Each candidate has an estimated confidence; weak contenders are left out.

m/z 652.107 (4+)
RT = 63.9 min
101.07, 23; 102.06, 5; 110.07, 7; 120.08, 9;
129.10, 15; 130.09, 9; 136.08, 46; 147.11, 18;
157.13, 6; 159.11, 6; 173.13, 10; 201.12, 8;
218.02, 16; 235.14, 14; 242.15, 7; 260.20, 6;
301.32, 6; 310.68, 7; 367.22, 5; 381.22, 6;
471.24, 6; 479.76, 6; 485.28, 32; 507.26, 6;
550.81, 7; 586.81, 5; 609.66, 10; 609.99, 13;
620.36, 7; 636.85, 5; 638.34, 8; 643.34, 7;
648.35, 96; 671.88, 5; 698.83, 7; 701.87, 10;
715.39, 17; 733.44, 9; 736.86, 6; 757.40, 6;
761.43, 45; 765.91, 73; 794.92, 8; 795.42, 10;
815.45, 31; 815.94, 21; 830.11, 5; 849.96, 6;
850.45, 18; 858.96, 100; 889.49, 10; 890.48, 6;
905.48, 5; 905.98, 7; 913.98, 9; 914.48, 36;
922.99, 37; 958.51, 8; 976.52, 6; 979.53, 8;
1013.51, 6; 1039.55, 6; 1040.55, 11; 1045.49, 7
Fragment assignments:
ion	m/z
y1 +K	147.11
y9++	550.81
y11++ +IE	671.88
y12++ +S	715.39
y13++ +T	765.91
y14++ +V	815.45
y15++ +S	858.96
y16++ +Q	922.99
y17++ +L	979.53
b4	485.28
b5 +Y	648.35
b6 +L	761.43
b6++	381.22
b7 +Q	889.49
b8 +S	976.52
y1-H2O	129.10
y1-NH3	130.09
y13-NH3++	757.40
y15-H2O++	849.96
y15-NH3++	850.45
y16-H2O++	913.98
y16-NH3++	914.48
b8-H2O	958.51
b8-H2O++	479.76
a6	733.44
int VT-CO	173.13
int VT	201.12
int LQ	242.15
imm(Q)	101.07
imm(E)	102.06
imm(Y)	136.08
Proposed peptide: NRTLYLQSVTSIEERTRPNLSK, probability 0.90
Modified residues: none
Monoisotopic mass: 2604.3984 Da
Share of listed intensity explained: 73%
Cleavages seen: 10 of 21
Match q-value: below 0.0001
Neutral mass: 2604.399 Da

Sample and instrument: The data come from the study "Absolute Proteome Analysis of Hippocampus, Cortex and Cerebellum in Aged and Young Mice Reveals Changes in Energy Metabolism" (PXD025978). The origin of the sample is Mus musculus. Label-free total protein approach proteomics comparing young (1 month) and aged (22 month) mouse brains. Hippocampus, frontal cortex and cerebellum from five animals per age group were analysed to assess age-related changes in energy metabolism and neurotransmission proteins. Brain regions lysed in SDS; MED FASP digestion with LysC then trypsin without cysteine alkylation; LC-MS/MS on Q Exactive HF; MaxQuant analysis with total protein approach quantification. Conditions of this sample: strain: C57BL/10J; extract: SDS lysate, MED FASP LysC and trypsin digest. Proteins were proteolysed with trypsin. Instrument and fragmentation method: Q Exactive HF, HCD.